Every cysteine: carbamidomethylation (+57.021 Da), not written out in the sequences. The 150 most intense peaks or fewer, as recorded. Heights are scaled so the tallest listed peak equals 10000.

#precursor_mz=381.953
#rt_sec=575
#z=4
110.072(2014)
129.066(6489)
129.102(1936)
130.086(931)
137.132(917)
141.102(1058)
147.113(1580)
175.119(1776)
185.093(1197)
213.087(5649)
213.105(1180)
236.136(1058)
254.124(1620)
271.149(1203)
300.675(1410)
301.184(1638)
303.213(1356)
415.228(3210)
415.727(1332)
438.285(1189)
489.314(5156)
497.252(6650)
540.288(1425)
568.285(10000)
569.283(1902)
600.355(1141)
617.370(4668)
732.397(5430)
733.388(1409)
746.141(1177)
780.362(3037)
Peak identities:
* 147.113 = y1
* 303.213 = y2
* 489.314 = y4
* 617.370 = y5
* 732.397 = y6
* 415.228 = y7++
* 129.066 = b2
* 129.102 = y1-H2O
* 130.086 = y1-NH3
* 300.675 = y5-NH3++
* 185.093 = int. PD-CO
* 213.087 = int. PD
* 271.149 = int. NR
* 415.727 = y7++ isotope
Best hit: GANRPEAPDQSVRK
Probability: 0.99
Mods: none | Calculated monoisotopic mass: 1523.7805 Da | Intensity explained: 51% | Protein match: 3-hydroxyacyl-CoA dehydrogenase (Pden_2871, A1B611) | Taxon: Paracoccus denitrificans | Precursor neutral mass: 1523.783 Da | Residues whose order the peaks leave open: G1-A2, N3-A7, S11-V12

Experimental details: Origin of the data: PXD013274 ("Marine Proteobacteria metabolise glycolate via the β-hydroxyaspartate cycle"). Origin (species): Paracoccus denitrificans PD1222. Conditions of this sample: strain: PD1222; material: cells; time: mid-exponential phase; extract: SDS lysate, tryptic peptides (SP3). Digestion enzyme: trypsin. Instrument | Q Exactive.